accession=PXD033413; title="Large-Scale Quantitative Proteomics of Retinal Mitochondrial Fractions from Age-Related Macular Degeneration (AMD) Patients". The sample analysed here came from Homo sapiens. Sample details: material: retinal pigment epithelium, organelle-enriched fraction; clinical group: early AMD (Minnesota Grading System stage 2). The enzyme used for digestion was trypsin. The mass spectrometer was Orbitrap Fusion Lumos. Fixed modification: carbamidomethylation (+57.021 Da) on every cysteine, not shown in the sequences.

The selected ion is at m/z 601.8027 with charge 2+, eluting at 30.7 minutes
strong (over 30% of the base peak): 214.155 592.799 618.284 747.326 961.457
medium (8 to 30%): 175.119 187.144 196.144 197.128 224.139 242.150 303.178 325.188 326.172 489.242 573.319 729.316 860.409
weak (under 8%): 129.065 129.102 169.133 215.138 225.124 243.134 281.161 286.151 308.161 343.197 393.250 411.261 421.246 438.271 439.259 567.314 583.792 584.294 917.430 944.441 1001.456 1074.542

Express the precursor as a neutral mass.
A neutral mass of 1201.591 Da follows from (m/z − 1.00728) × 2.

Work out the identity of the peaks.
175.119 y1 | 187.144 internal-IT-CO | 197.128 internal-IT-H2O | 214.155 a2 | 215.138 internal-IT | 224.139 b2-H2O | 225.124 b2-NH3 | 242.150 b2 | 243.134 internal-IE | 286.151 y2-NH3 | 303.178 y2 | 325.188 b3-H2O | 326.172 b3-NH3 | 343.197 b3 | 438.271 b4-H2O | 439.259 b4-NH3 | 489.242 y4 | 567.314 b5-H2O | 592.799 p-H2O 2+ | 618.284 y5 | 729.316 y6-H2O | 747.326 y6 | 860.409 y7 | 961.457 y8 | 1074.542 y9

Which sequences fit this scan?
QITIEEGEQR - 99%

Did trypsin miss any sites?
No, none.

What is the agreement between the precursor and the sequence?
The theoretical m/z is 601.8042, which gives an error of -2.5 ppm.

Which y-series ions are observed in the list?
y1, y2, y4, y5, y6, y7, y8 and y9.

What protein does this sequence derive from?
Ras-related protein Rab-6B (RAB6B, Q9NRW1), residues 135 to 144.